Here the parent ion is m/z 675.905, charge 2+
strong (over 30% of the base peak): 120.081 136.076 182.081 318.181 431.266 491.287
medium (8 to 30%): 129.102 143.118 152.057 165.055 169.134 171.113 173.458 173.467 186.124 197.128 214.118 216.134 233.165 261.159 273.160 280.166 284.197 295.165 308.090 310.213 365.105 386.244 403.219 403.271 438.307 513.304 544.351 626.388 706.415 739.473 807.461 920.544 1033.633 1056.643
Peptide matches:
#1 GLFLLTSKPVIY: possible
#2 GLFLLTSKPVLY: possible
The I/L forms fit the peaks equally well.
Peak assignments, assuming the first: y1 182.081, y2 295.165, y4 491.287, y6 706.415, y7 807.461, y8 920.544, y9 1033.633, b2 171.113, b3 318.181, b4 431.266, b5 544.351, b10 1056.643, a2 143.118, a4 403.271, int(PV-CO) 169.134, int(PV) 197.128, int(SK) 216.134, int(LF-CO) 233.165, int(LF) 261.159, int(PVI) 310.213, int(KPVI) 438.307, imm. F 120.081, imm. Y 136.076

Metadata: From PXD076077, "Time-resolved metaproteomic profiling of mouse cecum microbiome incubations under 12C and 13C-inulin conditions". The protease here was trypsin. Spectra from Orbitrap Fusion, fragmentation method HCD.